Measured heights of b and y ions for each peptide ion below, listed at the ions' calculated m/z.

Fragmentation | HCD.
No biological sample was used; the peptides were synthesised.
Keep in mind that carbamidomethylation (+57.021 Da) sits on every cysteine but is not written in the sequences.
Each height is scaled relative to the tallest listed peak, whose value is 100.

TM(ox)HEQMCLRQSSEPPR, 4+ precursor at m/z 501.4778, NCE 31
175.119	33	y(1)
185.116	19	y(3)^2
249.090	4	b(2)
272.172	25	y(2)
322.129	6	b(5)^2
369.224	100	y(3)
386.149	4	b(3)
387.649	2	b(6)^2
444.527	2	b(10)^3
454.220	2	y(11)^3
478.749	7	y(8)^2
498.267	12	y(4)
515.192	7	b(4)
535.291	23	y(9)^2
585.299	6	y(5)
585.607	6	y(14)^3
602.257	4	b(9)^2
615.306	50	y(10)^2
634.619	8	y(15)^3
643.250	18	b(5)
666.286	4	b(10)^2
672.331	53	y(6)
680.827	23	y(11)^2
709.802	6	b(11)^2
753.318	6	b(12)^2
774.291	3	b(6)
809.377	5	y(13)^2
817.840	2	b(13)^2

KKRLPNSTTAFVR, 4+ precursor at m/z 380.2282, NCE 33
129.102	54	b(2)^2
175.119	81	y(1)
211.132	14	y(3)^2
246.650	3	y(4)^2
257.197	1	b(2)
274.187	74	y(2)
312.221	2	b(5)^2
369.243	9	b(6)^2
391.214	1	y(7)^2
412.759	11	b(7)^2
421.256	100	y(3)
463.283	20	b(8)^2
492.293	40	y(4)
513.806	17	b(9)^2
549.325	9	b(10)^2
593.341	7	y(5)
631.354	1	y(11)^2
737.478	2	b(6)

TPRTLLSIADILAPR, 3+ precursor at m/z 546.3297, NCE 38
175.119	16	y(1)
199.108	1	b(2)
228.632	1	b(4)^2
272.172	21	y(2)
285.174	1	b(5)^2
285.192	1	y(5)^2
341.716	2	b(6)^2
343.209	51	y(3)
355.209	2	b(3)
385.232	6	b(7)^2
441.774	2	b(8)^2
456.293	100	y(4)
477.293	2	b(9)^2
534.806	2	b(10)^2
569.377	48	y(5)
682.425	23	b(6)
684.404	62	y(6)
755.441	48	y(7)
768.467	1	y(14)^2
769.457	65	b(7)
868.525	4	y(8)
882.541	14	b(8)
953.578	4	b(9)
955.557	5	y(9)
1068.605	38	b(10)
1181.689	2	b(11)

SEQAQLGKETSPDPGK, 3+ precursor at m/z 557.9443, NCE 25
147.113	1	y(1)
204.134	1	y(2)
217.082	39	b(2)
257.137	5	y(5)^2
300.653	4	y(6)^2
301.187	55	y(3)
345.140	11	b(3)
351.177	1	y(7)^2
416.178	5	b(4)
421.722	1	b(8)^2
479.746	2	y(9)^2
486.243	11	b(9)^2
508.256	13	y(10)^2
513.267	24	y(5)
536.767	6	b(10)^2
544.236	5	b(5)
564.798	12	y(11)^2
580.283	5	b(11)^2
600.299	16	y(6)
628.828	14	y(12)^2
657.320	5	b(6)
664.346	46	y(13)^2
686.323	5	b(13)^2
701.346	9	y(7)
714.342	2	b(7)
728.376	100	y(14)^2
792.897	3	y(15)^2
830.389	5	y(8)
842.437	1	b(8)
971.479	3	b(9)
1015.505	2	y(10)
1072.527	2	b(10)
1128.589	1	y(11)
1159.559	3	b(11)

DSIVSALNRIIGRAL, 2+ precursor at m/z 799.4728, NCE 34
132.102	15	y(1)
203.066	3	b(2)
203.139	3	y(2)
316.150	13	b(3)
359.240	2	y(3)
415.219	7	b(4)
416.262	4	y(4)
502.251	3	b(5)
529.346	4	y(5)
573.288	2	b(6)
592.367	4	y(11)^2
641.901	3	y(12)^2
642.430	6	y(6)
686.372	3	b(7)
698.407	16	b(13)^2
733.926	5	b(14)^2
741.959	100	y(14)^2
956.516	2	b(9)
1182.684	3	b(11)
1183.727	2	y(11)

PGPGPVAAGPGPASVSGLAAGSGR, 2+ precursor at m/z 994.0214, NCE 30
155.081	14	b(2)
175.119	13	y(1)
252.134	8	b(3)
309.156	22	b(4)
376.194	10	y(4)
447.231	9	y(5)
505.277	26	b(6)
518.268	8	y(6)
576.314	30	b(7)
642.339	7	y(15)^2
647.351	28	b(8)
688.374	7	y(8)
704.373	16	b(9)
775.406	17	y(9)
839.947	22	y(20)^2
916.984	100	y(22)^2
945.495	26	y(23)^2
961.506	9	y(11)
1129.596	16	y(13)
1186.617	10	y(14)
1283.670	64	y(15)
1340.692	82	y(16)
1411.729	59	y(17)
1482.766	41	y(18)
1678.887	10	y(20)

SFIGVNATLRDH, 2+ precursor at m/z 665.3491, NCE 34
156.077	24	y(1)
235.108	97	b(2)
271.104	7	y(2)
348.192	13	b(3)
356.690	1	y(6)^2
405.213	26	b(4)
413.712	12	y(7)^2
427.205	10	y(3)
463.246	7	y(8)^2
491.757	18	y(9)^2
504.282	7	b(5)
540.289	15	y(4)
548.299	20	y(10)^2
621.833	2	y(11)^2
641.337	29	y(5)
689.362	18	b(7)
712.374	32	y(6)
826.417	87	y(7)
925.485	21	y(8)
982.506	100	y(9)
1059.595	2	b(10)
1095.591	24	y(10)
1174.621	5	b(11)

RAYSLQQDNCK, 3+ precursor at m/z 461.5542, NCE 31
147.113	5	y(1)
228.146	3	b(2)
307.143	17	y(2)
332.640	1	y(5)^2
391.209	13	b(3)
421.186	18	y(3)
478.241	100	b(4)
536.213	27	y(4)
591.325	54	b(5)
664.272	21	y(5)
719.383	12	b(6)
792.331	6	y(6)

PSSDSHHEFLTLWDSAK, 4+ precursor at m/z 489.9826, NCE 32
147.113	28	y(1)
185.092	11	b(2)
218.150	11	y(2)
303.648	9	y(5)^2
305.182	30	y(3)
360.190	6	y(6)^2
374.654	8	b(7)^2
387.151	4	b(4)
413.519	7	b(11)^3
420.209	51	y(4)
439.175	42	b(8)^2
512.710	91	b(9)^2
569.252	40	b(10)^2
606.288	100	y(5)
619.775	19	b(11)^2
719.372	24	y(6)
748.301	5	b(7)
820.420	9	y(7)
877.344	5	b(8)
1024.412	3	b(9)

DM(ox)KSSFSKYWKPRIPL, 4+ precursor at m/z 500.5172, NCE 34
132.102	26	y(1)
229.155	20	y(2)
263.070	6	b(2)
298.200	12	y(5)^2
342.239	2	y(3)
362.247	2	y(6)^2
455.287	2	y(7)^2
498.340	5	y(4)
501.243	6	b(12)^3
536.819	10	y(8)^2
536.968	7	y(13)^3
553.277	7	b(13)^3
565.229	2	b(5)
579.666	10	y(14)^3
595.393	100	y(5)
600.866	7	y(9)^2
644.382	14	y(10)^2
717.916	4	y(11)^2
723.488	9	y(6)
761.432	3	y(12)^2
804.948	5	y(13)^2
909.567	7	y(7)
1072.630	3	y(8)

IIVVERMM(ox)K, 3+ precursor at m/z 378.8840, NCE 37
147.113	34	y(1)
227.175	30	b(2)
291.149	2	y(4)^2
294.148	10	y(2)
355.670	5	y(5)^2
405.204	19	y(6)^2
425.189	7	y(3)
454.738	7	y(7)^2
581.290	16	y(4)
710.332	78	y(5)
809.401	100	y(6)
908.469	14	y(7)

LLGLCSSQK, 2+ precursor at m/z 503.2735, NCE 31
147.113	30	y(1)
227.175	25	b(2)
275.171	3	y(2)
284.197	12	b(3)
362.203	3	y(3)
390.189	5	y(7)^2
446.731	10	y(8)^2
449.235	8	y(4)
609.266	19	y(5)
722.350	8	y(6)
779.372	100	y(7)
892.456	17	y(8)

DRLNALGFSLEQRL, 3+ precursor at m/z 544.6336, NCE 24
132.102	5	y(1)
250.135	1	b(4)^2
273.156	2	y(4)^2
285.653	6	b(5)^2
288.203	7	y(2)
329.698	15	y(5)^2
342.195	7	b(6)^2
370.706	10	b(7)^2
373.214	21	y(6)^2
416.262	30	y(3)
444.240	12	b(8)^2
446.748	17	y(7)^2
475.259	7	y(8)^2
487.756	21	b(9)^2
499.262	5	b(4)
531.801	2	y(9)^2
545.304	100	y(4)
570.299	54	b(5)
608.820	2	b(11)^2
658.388	44	y(5)
683.383	36	b(6)
740.405	70	b(7)
745.420	64	y(6)
750.900	8	b(13)^2
887.473	22	b(8)
892.489	8	y(7)
949.510	31	y(8)
974.505	15	b(9)
1087.589	2	b(10)

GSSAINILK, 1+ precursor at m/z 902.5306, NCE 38
145.061	9	b(2)
147.113	50	y(1)
232.093	14	b(3)
260.197	48	y(2)
303.130	100	b(4)
373.281	19	y(3)
416.214	34	b(5)
487.324	27	y(4)
530.257	17	b(6)
643.341	25	b(7)